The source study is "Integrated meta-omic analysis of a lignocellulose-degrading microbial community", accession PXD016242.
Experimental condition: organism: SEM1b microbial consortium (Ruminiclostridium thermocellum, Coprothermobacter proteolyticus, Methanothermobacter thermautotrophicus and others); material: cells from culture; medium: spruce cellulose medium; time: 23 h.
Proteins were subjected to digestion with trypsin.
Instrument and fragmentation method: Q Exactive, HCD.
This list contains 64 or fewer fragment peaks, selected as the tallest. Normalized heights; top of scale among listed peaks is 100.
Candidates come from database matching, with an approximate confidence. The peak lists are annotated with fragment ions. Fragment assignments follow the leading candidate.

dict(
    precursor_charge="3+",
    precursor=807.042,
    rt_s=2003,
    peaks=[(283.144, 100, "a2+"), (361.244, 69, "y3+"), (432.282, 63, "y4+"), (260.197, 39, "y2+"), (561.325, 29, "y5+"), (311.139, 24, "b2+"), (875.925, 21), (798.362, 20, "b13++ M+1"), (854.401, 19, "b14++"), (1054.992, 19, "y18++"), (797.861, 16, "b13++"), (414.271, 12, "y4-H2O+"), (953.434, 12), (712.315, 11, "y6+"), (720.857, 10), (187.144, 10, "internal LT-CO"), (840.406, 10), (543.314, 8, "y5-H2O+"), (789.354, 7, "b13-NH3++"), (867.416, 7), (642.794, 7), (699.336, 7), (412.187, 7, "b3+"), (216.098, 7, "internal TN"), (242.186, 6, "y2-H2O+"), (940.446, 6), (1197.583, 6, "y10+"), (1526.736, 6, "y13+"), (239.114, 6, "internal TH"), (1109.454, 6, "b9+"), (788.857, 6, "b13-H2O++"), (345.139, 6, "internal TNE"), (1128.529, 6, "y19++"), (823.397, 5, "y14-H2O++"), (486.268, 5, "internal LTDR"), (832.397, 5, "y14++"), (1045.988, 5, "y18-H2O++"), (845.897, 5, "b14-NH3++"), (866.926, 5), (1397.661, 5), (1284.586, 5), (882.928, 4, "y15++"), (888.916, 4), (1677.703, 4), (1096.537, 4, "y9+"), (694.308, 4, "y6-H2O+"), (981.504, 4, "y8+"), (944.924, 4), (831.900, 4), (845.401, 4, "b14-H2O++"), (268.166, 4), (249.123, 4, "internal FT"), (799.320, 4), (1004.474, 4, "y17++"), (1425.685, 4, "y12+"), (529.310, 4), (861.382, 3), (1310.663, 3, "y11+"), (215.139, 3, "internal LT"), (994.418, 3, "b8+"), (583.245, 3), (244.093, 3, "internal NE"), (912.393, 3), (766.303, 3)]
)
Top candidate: YFTNETHTDLTDRLC[Trioxidation]EATLK (prob. 0.90)
Modifications: trioxidation on C15; Monoisotopic mass: 2418.1009 Da; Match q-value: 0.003; Organism: Acetivibrio thermocellus; Neutral mass: 2418.104 Da